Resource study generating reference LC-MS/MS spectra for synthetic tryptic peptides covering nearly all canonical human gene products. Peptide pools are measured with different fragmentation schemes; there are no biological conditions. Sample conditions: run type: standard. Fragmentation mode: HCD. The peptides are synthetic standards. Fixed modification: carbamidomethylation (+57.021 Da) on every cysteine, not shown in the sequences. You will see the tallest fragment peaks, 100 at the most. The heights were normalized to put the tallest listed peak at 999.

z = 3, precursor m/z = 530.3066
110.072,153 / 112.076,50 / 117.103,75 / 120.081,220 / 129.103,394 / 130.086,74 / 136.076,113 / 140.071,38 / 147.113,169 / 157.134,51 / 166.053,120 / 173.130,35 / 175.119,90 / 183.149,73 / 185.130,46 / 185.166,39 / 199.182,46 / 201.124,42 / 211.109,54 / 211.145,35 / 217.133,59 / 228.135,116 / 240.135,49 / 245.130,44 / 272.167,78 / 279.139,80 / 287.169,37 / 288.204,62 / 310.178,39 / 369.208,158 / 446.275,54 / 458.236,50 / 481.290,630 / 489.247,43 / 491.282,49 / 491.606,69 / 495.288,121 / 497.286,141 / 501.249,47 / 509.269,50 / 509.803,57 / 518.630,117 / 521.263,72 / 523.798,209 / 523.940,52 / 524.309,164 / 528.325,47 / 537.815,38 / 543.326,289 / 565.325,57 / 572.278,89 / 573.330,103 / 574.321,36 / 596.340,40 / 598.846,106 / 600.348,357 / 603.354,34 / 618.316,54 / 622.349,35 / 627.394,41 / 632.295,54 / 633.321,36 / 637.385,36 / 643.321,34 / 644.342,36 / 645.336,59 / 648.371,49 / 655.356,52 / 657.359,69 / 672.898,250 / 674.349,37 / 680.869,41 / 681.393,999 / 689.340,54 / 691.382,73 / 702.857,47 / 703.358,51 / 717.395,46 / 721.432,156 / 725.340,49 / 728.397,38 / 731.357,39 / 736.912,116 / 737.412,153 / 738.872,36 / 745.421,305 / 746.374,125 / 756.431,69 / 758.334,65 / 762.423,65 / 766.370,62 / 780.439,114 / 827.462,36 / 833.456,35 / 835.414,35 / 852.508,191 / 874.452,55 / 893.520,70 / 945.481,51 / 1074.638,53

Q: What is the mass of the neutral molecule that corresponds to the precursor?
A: Taking the proton mass 1.00728 off the m/z and then multiplying by 3 gives 1587.898 Da.

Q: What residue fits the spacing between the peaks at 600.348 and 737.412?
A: Gap 137.064: histidine (H), residue mass 137.059.

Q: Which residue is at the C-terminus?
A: R, arginine.

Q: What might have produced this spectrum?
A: VQGLRLGQHGPLTGR, probability 99%

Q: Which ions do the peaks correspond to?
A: immonium H = 110.072 | y1 = 175.119 | b2-17 = 211.109 | b2 = 228.135 | y5(2+) = 272.167 | y7(2+) = 369.208 | y4 = 446.275 | b9(2+) = 495.288 | y14(3+) = 497.286 | b10(2+) = 523.798 | prec-18(3+) = 524.309 | y5 = 543.326 | y11(2+) = 596.340 | y6 = 600.348 | y13(2+) = 681.393 | y14-17(2+) = 736.912 | y7 = 737.412 | y14(2+) = 745.421 | b8 = 852.508